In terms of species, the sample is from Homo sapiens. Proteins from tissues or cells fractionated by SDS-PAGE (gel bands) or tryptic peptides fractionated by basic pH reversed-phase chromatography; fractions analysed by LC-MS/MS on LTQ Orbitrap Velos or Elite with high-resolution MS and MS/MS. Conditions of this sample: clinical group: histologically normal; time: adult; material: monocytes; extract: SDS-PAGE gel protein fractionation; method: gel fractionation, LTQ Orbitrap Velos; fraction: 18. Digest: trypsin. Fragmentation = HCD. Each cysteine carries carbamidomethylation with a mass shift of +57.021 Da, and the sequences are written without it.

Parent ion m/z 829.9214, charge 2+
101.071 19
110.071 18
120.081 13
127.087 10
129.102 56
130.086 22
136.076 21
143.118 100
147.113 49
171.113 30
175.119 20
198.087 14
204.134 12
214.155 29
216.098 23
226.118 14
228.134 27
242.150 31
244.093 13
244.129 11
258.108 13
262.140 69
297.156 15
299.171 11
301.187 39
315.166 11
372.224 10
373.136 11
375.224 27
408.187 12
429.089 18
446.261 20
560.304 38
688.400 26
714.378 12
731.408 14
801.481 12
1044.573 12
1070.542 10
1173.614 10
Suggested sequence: [Carbamyl]-LGGSQEDQIKNAIDK (98%)
Modifications: carbamylation on the N-terminus | Calculated mass: 1657.8271 Da | Error: +0.7 ppm | Explained intensity: 43% | Source protein: Transaldolase (TALDO1, P37837) | Position in protein: 72-86
Fragment ions: 147.113 -> y1, 262.140 -> y2, 375.224 -> y3, 446.261 -> y4, 560.304 -> y5, 688.400 -> y6, 801.481 -> y7, 1044.573 -> y9, 1173.614 -> y10, 130.086 -> y1-NH3, 244.129 -> y2-H2O, 129.102 -> a1, 299.171 -> int NAI, 373.136 -> int QED, 101.071 -> immonium Q